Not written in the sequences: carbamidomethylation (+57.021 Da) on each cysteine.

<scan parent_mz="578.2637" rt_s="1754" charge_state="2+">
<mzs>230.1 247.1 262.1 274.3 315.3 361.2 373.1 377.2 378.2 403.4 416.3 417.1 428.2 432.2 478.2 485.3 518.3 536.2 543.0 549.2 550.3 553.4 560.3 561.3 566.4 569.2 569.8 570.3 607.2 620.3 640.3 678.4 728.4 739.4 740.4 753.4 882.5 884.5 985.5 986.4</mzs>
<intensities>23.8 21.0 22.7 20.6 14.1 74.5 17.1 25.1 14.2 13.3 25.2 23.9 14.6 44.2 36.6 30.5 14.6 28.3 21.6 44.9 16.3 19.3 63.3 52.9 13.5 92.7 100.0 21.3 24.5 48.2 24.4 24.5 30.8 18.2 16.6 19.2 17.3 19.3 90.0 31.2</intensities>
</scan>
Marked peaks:
230.1	a(3)
262.1	y(2)
373.1	b(4)
377.2	y(3)
478.2	y(4)
518.3	b(5)-18
536.2	b(5)
549.2	y(5)
550.3	y(5) M+1
569.2	prec-18(2+)
607.2	b(6)
620.3	y(6)
678.4	b(7)
985.5	y(9)
986.4	y(9) M+1
Likeliest peptide: AVSDYAATDSR (near certain, 99%)
Modifications: none
Chemical formula: C47H74N14O20
Theoretical neutral mass: 1154.5204 Da
Precursor error: -6.5 ppm
Bonds covered: 7 of 10
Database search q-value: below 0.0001
Source protein: Uncharacterized protein (AB1Y20_014371, A0AB34IFM1)
Residues: 638-648
Precursor neutral mass: 1154.513 Da
Order not shown by the fragments: A1-V2, S3-D4, S10-R11

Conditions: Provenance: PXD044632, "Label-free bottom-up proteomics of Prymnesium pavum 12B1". The biological source of the sample is Prymnesium parvum. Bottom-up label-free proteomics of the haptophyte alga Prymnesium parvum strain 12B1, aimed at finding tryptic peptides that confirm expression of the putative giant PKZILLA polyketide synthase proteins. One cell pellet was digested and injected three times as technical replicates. Sample conditions: strain: 12B1; material: lyophilized cell pellet; extract: tryptic peptides (urea/SDS lysate). Enzyme used for proteolysis: trypsin. The mass spectrometer used was Orbitrap Fusion, with CID as the fragmentation method. Low-resolution MS/MS; allow 0.5 m/z on fragment masses.